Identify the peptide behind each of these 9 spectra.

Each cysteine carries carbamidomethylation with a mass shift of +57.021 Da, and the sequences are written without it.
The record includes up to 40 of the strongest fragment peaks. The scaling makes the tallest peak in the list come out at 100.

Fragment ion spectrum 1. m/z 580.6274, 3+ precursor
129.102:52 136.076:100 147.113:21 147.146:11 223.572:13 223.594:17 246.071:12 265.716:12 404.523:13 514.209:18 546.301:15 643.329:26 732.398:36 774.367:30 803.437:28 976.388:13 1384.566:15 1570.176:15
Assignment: ARGMNLMYASVENRK
Estimated confidence: 0.90
Not ruled out: none found
Matched intensity: 69%; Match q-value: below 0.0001; Measured neutral mass: 1738.860 Da
Marked peaks: y1-H2O (129.102); Imm-Y (136.076); y1 (147.113); y4 (546.301); b6 (643.329); y6 (732.398); b7 (774.367); y7 (803.437)

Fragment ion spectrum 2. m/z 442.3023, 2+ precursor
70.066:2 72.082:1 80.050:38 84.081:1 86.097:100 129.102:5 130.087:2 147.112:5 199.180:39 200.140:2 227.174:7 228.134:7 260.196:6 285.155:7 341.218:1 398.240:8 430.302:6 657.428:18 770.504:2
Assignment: LINIGLIK
Estimated confidence: 0.99
Not ruled out: none found
Matched intensity: 84%; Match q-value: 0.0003; Measured neutral mass: 882.590 Da
Marked peaks: Imm-K-NH3 (84.081); Imm-L/I (86.097); y1-H2O (129.102); y1-NH3 (130.087); y1 (147.112); a2 (199.180); int(IN-CO) (200.140); b2 (227.174); int(IN) (228.134); y2 (260.196); int(NIG) (285.155); b3 (341.218); int(INIG) (398.240); y4 (430.302); y6 (657.428); y7 (770.504)

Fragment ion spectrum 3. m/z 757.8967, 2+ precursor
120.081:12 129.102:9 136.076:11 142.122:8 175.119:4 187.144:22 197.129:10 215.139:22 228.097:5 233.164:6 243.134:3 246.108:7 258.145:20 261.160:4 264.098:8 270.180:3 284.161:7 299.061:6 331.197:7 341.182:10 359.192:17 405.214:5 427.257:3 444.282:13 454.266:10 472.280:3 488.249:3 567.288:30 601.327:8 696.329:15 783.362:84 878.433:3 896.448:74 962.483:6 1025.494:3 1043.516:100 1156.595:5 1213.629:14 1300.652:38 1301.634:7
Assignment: LTSGLFLSEGSFTR
Estimated confidence: 0.99
Not ruled out: none found
Matched intensity: 88%; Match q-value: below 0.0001; Measured neutral mass: 1513.779 Da
Marked peaks: Imm-F (120.081); y1 (175.119); a2 (187.144); b2-H2O (197.129); b2 (215.139); int(TSG-H2O) (228.097); int(LF-CO) (233.164); int(TSG) (246.108); int(SGL) (258.145); int(LF) (261.160); b3-H2O (284.161); a4 (331.197); b4-H2O (341.182); b4 (359.192); int(SGLF) (405.214); a5 (444.282); b5-H2O (454.266); b5 (472.280); y5 (567.288); y6 (696.329); y7 (783.362); y8-H2O (878.433); y8 (896.448); y9 (1043.516); y10 (1156.595); y11 (1213.629); y12 (1300.652)

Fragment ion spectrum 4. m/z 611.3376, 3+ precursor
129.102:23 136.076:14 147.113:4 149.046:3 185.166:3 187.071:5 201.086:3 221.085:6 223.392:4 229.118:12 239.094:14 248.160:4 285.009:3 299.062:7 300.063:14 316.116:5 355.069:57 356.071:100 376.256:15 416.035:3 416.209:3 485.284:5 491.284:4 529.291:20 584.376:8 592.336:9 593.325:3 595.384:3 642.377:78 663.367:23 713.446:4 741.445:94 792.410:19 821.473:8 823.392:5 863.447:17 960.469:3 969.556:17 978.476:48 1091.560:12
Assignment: CRVLLVLDAEATDKTK
Estimated confidence: 0.99
Not ruled out: none found
Matched intensity: 63%; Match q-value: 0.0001; Measured neutral mass: 1830.991 Da
Marked peaks: y1-H2O (129.102); y1 (147.113); int(DA) (187.071); int(AE) (201.086); int(LD) (229.118); y2 (248.160); int(DAE) (316.116); y3 (376.256); b3 (416.209); b8²⁺ (485.284); y4 (491.284); b4 (529.291); y5 (592.336); b5 (642.377); y6 (663.367); a6 (713.446); b6 (741.445); y7 (792.410); y8 (863.447); y9-H2O (960.469); b8 (969.556); y9 (978.476); y10 (1091.560)

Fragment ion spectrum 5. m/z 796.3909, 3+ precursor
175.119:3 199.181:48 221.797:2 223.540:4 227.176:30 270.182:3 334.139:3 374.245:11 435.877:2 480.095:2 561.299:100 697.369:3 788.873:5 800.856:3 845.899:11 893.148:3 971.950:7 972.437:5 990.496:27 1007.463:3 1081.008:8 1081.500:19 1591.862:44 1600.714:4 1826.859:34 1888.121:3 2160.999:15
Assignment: IIFADHNGTEIADSARDPSTTR
Estimated confidence: 0.90
Not ruled out: none found
Matched intensity: 81%; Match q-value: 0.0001; Measured neutral mass: 2386.151 Da
Marked peaks: y1 (175.119); a2 (199.181); b2 (227.176); int(FAD) (334.139); b3 (374.245); y5 (561.299); b6 (697.369); y15²⁺ (788.873); y16²⁺ (845.899); y18²⁺ (971.950); y9 (990.496); y19²⁺ (1007.463); y20²⁺ (1081.008); b10-NH3 (1081.500); b17 (1826.859); y20 (2160.999)

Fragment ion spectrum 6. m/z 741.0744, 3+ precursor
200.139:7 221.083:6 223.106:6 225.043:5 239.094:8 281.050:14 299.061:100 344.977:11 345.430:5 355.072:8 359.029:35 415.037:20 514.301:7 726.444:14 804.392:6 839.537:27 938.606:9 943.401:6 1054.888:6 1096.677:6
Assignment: QALDIDDGDLVQVIVIPIER
Estimated confidence: 0.90
Not ruled out: none found
Matched intensity: 16%; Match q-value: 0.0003; Measured neutral mass: 2220.201 Da
Marked peaks: y4 (514.301); y7 (839.537); y8 (938.606); b9 (943.401)

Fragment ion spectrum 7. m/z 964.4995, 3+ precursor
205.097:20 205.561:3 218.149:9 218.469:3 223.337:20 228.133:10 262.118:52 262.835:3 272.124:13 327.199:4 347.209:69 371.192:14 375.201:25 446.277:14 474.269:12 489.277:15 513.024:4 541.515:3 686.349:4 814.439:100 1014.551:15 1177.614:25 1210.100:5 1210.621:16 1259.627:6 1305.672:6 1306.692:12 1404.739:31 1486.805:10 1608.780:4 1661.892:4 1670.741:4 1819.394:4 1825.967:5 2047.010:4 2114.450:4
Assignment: FGGIVYSLTEYGSIVQYSIPLDRDAK
Estimated confidence: 0.90
Not ruled out: none found
Matched intensity: 77%; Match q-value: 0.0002; Measured neutral mass: 2890.477 Da
Marked peaks: b2 (205.097); y2 (218.149); int(VQ) (228.133); b3 (262.118); int(GGIV) (327.199); a4 (347.209); b4 (375.201); a5 (446.277); b5 (474.269); y4 (489.277); y7 (814.439); y9 (1014.551); y10 (1177.614); y11 (1305.672); y23-H2O²⁺ (1306.692); y12 (1404.739); y15 (1661.892)

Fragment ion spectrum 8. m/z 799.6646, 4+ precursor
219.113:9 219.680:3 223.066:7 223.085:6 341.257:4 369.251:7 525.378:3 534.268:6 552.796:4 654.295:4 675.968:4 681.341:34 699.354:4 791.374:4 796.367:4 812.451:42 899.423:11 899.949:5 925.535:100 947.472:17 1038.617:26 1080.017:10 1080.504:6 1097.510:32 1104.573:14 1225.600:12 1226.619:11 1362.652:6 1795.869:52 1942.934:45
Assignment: KLVLAGDDLLSQFGGTAFHKGMIDFMVER
Estimated confidence: 0.90
Not ruled out: none found
Matched intensity: 77%; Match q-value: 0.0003; Measured neutral mass: 3194.629 Da
Marked peaks: int(AF) (219.113); b3 (341.257); b5 (525.378); y4 (534.268); y5 (681.341); y6 (796.367); b8 (812.451); b9 (925.535); b10 (1038.617); y9-NH3 (1080.504); y9 (1097.510); y10 (1225.600); y11 (1362.652); y16 (1795.869); y17 (1942.934)

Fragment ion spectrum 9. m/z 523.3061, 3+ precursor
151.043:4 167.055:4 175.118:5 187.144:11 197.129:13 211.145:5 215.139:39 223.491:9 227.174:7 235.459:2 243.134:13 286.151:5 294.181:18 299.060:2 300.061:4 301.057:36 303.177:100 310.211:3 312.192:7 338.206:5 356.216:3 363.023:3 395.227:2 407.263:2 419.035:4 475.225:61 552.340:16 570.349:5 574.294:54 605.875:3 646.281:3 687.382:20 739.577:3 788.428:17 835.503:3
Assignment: ELLLTPLTLVGDQR
Estimated confidence: 0.99
Not ruled out: none found
Matched intensity: 78%; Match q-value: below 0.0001; Measured neutral mass: 1566.896 Da
Marked peaks: y1 (175.118); int(PL) (211.145); a2 (215.139); int(LL) (227.174); b2 (243.134); y2-NH3 (286.151); int(LTP-H2O) (294.181); y2 (303.177); int(LTP) (312.192); b3-H2O (338.206); b3 (356.216); y4 (475.225); b5-H2O (552.340); b5 (570.349); y5 (574.294); y6 (687.382); y7 (788.428)

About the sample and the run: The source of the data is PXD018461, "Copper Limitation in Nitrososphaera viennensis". Sampled organism(s): Nitrososphaera viennensis EN76. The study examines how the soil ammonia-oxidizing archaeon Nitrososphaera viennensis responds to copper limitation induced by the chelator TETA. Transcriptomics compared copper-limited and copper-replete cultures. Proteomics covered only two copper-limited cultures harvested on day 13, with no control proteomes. Biomass filtered, bead-beating lysis, TRIzol protein extraction, methanol/acetone wash, in-solution Lys-C/trypsin digestion, desalting; 0.5 µg peptides on EASY-Spray C18, label-free DDA HCD on Q Exactive Plus. The enzyme used for digestion was trypsin. The measurements were made on Q Exactive Plus. Peaks come from MaxQuant's processed lists, in which most multiply charged fragments are given as 1+.